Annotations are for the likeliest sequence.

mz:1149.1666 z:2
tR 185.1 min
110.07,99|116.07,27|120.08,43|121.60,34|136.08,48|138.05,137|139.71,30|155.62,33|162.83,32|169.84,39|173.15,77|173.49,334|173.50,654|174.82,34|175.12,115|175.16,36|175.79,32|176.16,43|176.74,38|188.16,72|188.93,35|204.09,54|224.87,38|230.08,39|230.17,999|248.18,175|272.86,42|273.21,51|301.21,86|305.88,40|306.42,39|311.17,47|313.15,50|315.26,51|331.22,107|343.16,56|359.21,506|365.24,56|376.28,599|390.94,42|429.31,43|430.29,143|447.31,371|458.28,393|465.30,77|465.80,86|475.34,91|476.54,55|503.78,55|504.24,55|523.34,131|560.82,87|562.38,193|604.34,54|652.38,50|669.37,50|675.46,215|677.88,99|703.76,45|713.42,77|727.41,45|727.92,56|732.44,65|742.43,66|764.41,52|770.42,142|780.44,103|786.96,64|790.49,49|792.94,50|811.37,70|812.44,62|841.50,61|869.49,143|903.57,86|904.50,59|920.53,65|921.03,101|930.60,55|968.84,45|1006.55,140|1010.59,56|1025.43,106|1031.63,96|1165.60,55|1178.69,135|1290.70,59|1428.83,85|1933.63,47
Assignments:
mz,ion
376.28,y1+
475.34,y2+
562.38,y3+
675.46,y4+
790.49,y5+
903.57,y6+
1031.63,y7+
1178.69,y8+
1428.83,y10+
920.53,y14++
359.21,b1+
458.28,b2+
669.37,b4+
770.42,b5+
869.49,b6+
1006.55,b7+
331.22,a1+
430.29,a2+
742.43,a5+
841.50,a6+
311.17,int VPN
313.15,int PNT
110.07,immonium H
120.08,immonium F
230.17,tag ion
921.03,y14++ M+1
Peptide candidates:
1. (+229.16)-EVPNTVHLFQLDISVK(+229.16) 0.99
Monoisotopic mass: 2296.3197 Da
Matched intensity: 49%
Bonds covered: 14 of 15
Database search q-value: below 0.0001

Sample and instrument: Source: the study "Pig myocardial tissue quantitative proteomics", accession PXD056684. In terms of species, the sample is from Sus scrofa domesticus. Experimental condition: strain: Large White; material: myocardial tissue. Digest: trypsin. Peptides were fragmented with HCD and the spectra were recorded on Orbitrap Fusion.